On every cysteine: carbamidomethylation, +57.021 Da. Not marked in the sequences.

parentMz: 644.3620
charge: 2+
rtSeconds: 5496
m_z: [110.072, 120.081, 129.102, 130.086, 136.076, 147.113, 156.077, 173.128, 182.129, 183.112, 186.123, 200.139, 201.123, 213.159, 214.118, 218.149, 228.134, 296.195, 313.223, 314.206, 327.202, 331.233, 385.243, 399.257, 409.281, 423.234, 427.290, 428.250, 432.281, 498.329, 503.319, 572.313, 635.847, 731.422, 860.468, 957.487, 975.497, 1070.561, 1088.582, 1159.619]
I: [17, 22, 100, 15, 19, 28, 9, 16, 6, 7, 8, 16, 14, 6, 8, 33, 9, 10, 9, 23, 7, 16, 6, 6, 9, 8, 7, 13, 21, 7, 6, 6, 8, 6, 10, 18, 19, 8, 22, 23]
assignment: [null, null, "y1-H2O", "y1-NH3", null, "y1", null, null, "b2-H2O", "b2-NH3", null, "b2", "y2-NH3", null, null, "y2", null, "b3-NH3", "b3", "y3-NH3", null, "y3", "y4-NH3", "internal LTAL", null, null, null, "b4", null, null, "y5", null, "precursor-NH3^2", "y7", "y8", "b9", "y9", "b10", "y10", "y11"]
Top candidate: KAIDEDLTALAK - firm, 99%
Modified residues: none | Calculated mass: 1286.7082 Da | Intensity explained: 70% | Bonds covered: 9 of 11 | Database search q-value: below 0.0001 | Taxon: Homo sapiens | Measured neutral mass: 1286.709 Da | Stretches of unproven order: D6-L7, T8-A9

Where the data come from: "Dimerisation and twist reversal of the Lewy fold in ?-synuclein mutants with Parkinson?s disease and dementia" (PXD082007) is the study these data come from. Organism: Homo sapiens. The sample: material: brain; extract: sarkosyl-insoluble fraction; clinical group: Parkinson's disease; method: label-free LC-MS/MS, Q Exactive Plus. Protease used: trypsin. Fragmentation method: HCD.